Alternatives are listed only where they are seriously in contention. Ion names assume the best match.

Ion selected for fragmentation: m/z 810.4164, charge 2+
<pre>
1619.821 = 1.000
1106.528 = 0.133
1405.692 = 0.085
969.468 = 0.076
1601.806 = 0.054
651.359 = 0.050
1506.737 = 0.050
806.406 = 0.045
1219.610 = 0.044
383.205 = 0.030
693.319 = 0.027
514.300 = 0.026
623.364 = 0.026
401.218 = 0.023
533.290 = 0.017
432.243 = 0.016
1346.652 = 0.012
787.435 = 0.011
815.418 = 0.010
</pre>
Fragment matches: 1619.82: precursor, 1106.53: y_9, 1405.69: y_11, 969.47: y_8, 651.36: b_5, 1506.74: y_12, 806.41: y_7, 1219.61: y_10, 383.21: b_3-H2O, 693.32: y_6, 514.30: b_4, 623.36: a_5, 401.22: b_3, 533.29: y_5, 432.24: y_4
Possible identities:
- LTWLHYLC[Carbamidomethyl]TGEVK | 0.99
Mods: carbamidomethylation on C8
Chemical formula: C75H114N18O20S
Calculated mass: 1618.8177 Da
Precursor mass error: +0.3 ppm
Share of listed intensity explained: 95%
Source protein: Cullin-2 (Cul2, Q9D4H8)
Protein positions: 553-565
Taxon: Mus musculus
Order taken from the database: G10-K13

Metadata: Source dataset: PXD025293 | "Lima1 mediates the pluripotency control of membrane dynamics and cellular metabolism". Species sampled: Mus musculus. Conditions of this sample: treatment: proximity-dependent biotinylation of Lima1 interactors; extract: anti-biotin antibody enrichment of biotinylated peptides. Proteolysis: trypsin. Data acquired on timsTOF Pro. Note that fragments of known charge are reported as if singly charged.